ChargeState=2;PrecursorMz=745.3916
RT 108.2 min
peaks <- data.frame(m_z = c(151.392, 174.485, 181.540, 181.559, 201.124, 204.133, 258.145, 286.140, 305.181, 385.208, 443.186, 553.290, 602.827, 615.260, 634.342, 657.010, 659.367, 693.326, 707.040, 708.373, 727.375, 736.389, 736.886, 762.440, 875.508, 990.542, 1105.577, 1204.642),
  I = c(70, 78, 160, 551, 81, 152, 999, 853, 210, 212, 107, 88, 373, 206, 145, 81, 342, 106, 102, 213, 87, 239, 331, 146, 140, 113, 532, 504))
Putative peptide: (+57.02)-DLVDDLKSELTGK
ID confidence: about even
Not ruled out: D(+57.02)LVDDLKSELTGK (less likely)
Too few site-determining ions to place the modification firmly.
Taxon: Mus musculus
Measured neutral mass: 1488.769 Da
Fragment annotation for the first candidate: 204.133 = y2+, 258.145 = a2+, 286.140 = b2+, 305.181 = y3+, 385.208 = b3+, 553.290 = y10++, 602.827 = y11++, 615.260 = b5+, 634.342 = y6+, 659.367 = y12++, 736.389 = prec-H2O++, 736.886 = prec-NH3++, 762.440 = y7+, 875.508 = y8+, 990.542 = y9+, 1105.577 = y10+, 1204.642 = y11+

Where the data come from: The sample derives from Mus musculus. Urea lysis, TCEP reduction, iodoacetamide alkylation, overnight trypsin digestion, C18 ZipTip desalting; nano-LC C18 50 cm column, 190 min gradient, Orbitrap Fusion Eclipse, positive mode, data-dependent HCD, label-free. Experimental condition: strain: immortalized bone-marrow-derived macrophages (iBMDM); material: cells; genotype: wild type; treatment: Pam3CSK4 priming then transfected Kdo2-lipid A (double stimulation); time: 6 h priming then 24 h transfection. Digestion protease: trypsin. Fragmentation: HCD.